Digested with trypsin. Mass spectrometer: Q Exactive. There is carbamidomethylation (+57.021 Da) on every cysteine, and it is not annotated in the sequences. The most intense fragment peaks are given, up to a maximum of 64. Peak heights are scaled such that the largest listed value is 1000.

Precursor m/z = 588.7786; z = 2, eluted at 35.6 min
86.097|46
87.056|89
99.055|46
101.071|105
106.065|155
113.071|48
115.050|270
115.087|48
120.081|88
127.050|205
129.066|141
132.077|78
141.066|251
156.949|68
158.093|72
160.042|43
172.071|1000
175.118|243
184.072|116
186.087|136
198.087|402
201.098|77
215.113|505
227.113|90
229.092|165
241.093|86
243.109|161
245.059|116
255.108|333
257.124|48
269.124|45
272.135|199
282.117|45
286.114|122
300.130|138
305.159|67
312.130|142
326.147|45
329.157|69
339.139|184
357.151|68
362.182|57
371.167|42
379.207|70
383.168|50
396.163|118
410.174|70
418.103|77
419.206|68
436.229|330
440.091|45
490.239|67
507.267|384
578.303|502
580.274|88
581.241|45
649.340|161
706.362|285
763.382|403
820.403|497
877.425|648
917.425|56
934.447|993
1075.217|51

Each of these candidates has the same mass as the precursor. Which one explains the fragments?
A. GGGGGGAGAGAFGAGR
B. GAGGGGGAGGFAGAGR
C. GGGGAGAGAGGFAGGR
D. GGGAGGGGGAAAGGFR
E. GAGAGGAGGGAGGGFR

D; GGGAGGGGGAAAGGFR. Matching b and y ions: 9 for A, 11 for B, 9 for C, 16 for D and 7 for E.

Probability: 0.99
Peaks accounted for:
b3 172.071
y12 934.447
y11 877.425
a4 215.113
y6 578.303
y10 820.403
y9 763.382
y5 507.267
y4 436.229
y8 706.362
b2 115.050
y1 175.118
a5 272.135
b6-H2O 339.139
internal GGGG 229.092
y7 649.340
b4 243.109
internal GA 129.066
b5 300.130
internal GGA 186.087
b7-H2O 396.163
internal GA-CO 101.071
a2 87.056
imm F 120.081
y1-NH3 158.093
y3 379.207
a6 329.157
b6 357.151
y4-NH3 419.206
y2-NH3 305.159
y5-NH3 490.239
y3-NH3 362.182
y12-NH3 917.425
internal GGAA 257.124
b5-H2O 282.117
b10-H2O 581.241